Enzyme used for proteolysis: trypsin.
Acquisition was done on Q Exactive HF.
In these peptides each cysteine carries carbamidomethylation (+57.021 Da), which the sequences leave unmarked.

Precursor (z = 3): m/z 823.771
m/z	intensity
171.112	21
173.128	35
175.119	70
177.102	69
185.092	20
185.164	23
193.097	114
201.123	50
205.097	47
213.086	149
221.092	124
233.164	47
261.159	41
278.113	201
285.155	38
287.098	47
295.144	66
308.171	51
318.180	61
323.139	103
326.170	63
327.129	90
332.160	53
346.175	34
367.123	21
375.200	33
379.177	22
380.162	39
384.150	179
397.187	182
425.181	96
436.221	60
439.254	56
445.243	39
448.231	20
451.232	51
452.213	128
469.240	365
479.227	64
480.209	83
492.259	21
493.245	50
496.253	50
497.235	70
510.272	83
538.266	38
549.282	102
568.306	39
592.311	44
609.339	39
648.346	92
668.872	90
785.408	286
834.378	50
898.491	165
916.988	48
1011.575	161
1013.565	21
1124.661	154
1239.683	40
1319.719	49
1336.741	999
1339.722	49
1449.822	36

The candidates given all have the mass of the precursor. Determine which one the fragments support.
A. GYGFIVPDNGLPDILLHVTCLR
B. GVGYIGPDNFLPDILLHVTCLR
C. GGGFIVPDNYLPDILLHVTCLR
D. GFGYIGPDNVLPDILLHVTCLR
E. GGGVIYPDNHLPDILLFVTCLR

A = GYGFIVPDNGLPDILLHVTCLR. Ion types: b and y; matched: 17 for A, 12 for B, 12 for C, 15 for D and 4 for E.

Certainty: high
Fragment ions: 171.11 is int. GL, 173.13 is int. VT-CO, 175.12 is y1, 177.10 is int. GF-CO, 185.09 is int. PD-CO, 193.10 is a2, 201.12 is int. VT, 205.10 is int. GF, 213.09 is int. PD, 221.09 is b2, 233.16 is int. FI-CO, 261.16 is int. FI, 278.11 is b3, 285.16 is int. NGL, 287.10 is int. DNG, 318.18 is int. GFI, 326.17 is int. LPD, 327.13 is int. PDN, 384.15 is int. PDNG, 397.19 is a4, 425.18 is b4, 439.25 is int. LPDI, 448.23 is y3, 497.24 is int. PDNGL, 510.27 is a5, 538.27 is b5, 549.28 is y4, 648.35 is y5, 668.87 is y11²⁺, 785.41 is y6, 898.49 is y7, 916.99 is y16²⁺, 1011.58 is y8, 1124.66 is y9, 1239.68 is y10, 1319.72 is y11-NH3, 1336.74 is y11, 1449.82 is y12